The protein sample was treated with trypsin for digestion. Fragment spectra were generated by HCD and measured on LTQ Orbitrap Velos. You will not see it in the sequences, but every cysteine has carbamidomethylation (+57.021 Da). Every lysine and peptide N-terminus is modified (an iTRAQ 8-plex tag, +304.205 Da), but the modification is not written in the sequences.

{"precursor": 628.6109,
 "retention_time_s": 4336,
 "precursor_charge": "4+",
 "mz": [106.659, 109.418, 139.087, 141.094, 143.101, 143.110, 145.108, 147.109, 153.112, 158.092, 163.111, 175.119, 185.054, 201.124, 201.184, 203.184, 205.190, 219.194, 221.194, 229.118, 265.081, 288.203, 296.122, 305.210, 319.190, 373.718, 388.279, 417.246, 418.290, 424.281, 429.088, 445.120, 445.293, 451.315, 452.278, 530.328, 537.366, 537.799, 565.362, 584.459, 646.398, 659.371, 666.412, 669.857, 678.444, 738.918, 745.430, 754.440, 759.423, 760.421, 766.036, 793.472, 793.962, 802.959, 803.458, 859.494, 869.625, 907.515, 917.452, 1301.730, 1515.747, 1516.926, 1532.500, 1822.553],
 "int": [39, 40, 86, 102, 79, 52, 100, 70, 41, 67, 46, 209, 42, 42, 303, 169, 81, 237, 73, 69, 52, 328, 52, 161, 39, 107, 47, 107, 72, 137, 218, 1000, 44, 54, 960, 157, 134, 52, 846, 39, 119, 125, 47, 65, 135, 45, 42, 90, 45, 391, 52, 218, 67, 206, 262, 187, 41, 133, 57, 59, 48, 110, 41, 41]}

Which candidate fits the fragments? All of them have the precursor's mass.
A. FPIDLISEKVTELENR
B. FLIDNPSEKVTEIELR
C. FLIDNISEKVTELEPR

The answer is FLIDNPSEKVTEIELR, option B. The number of matched b and y ions is 2 for A, 15 for B and 7 for C.

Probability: 99%
Matched peaks:
* 175.12 = y1
* 288.20 = y2
* 417.25 = y3
* 530.33 = y4
* 659.37 = y5
* 760.42 = y6
* 859.49 = y7
* 646.40 = y8++
* 754.44 = y10++
* 802.96 = y11++
* 452.28 = b1
* 565.36 = b2
* 678.44 = b3
* 793.47 = b4
* 907.52 = b5
* 158.09 = y1-NH3
* 745.43 = y10-H2O++
* 793.96 = y11-H2O++
* 424.28 = a1
* 537.37 = a2
* 201.12 = int. VT
* 229.12 = int. ID
* 305.21 = intact tag
* 803.46 = y11++ 13C